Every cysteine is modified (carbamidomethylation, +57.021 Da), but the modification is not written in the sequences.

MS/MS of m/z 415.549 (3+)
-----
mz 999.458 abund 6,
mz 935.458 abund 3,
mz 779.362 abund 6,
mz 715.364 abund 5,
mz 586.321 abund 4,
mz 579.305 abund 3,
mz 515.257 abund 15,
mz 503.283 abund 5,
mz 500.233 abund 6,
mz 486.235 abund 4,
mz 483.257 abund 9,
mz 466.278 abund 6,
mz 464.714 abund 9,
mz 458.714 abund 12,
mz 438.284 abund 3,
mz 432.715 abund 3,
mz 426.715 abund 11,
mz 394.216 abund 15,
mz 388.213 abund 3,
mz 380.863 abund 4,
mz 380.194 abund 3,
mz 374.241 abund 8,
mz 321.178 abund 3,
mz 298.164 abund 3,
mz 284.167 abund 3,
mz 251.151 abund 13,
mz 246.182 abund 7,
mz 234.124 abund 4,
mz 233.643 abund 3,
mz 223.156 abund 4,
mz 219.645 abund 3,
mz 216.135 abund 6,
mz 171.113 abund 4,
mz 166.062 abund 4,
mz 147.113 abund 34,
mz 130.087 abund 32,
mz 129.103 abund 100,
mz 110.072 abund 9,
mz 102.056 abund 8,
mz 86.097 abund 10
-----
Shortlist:
1) SKLHEM[+15.9949]EGAVK (near certain)
Mods: oxidation on M6
Elemental formula: C52H89N15O18S
Share of listed intensity explained: 92%
Backbone bonds with an ion: 10 of 10
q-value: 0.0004
Residues whose order the peaks leave open: none
Peak labels:
ion	m/z
immonium L/I	86.10
immonium E	102.06
immonium H	110.07
y1-H2O	129.10
y1-NH3	130.09
y1	147.11
internal-AV	171.11
b2	216.14
internal-LH-CO	223.16
b4^2	233.64
y2	246.18
internal-LH	251.15
b5^2	298.16
y4	374.24
internal-LHE	380.19
precursor-CH4SO^3	394.22
y8-CH4SO^2	426.72
a4	438.28
y8^2	458.71
b8^2	464.71
b4	466.28
y9-CH4SO^2	483.26
b9^2	500.23
y5	503.28
y9^2	515.26
y10^2	579.31
y6-CH4SO	586.32
y7-CH4SO	715.36
y7	779.36
b9-CH4SO	935.46
b9	999.46

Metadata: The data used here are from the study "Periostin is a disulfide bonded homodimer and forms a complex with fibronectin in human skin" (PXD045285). The sample originates from Homo sapiens. The sample: material: skin; fraction: lower gel band. Digestion enzyme: trypsin. The peptide ions were fragmented by HCD; the mass spectrometer was Orbitrap Eclipse.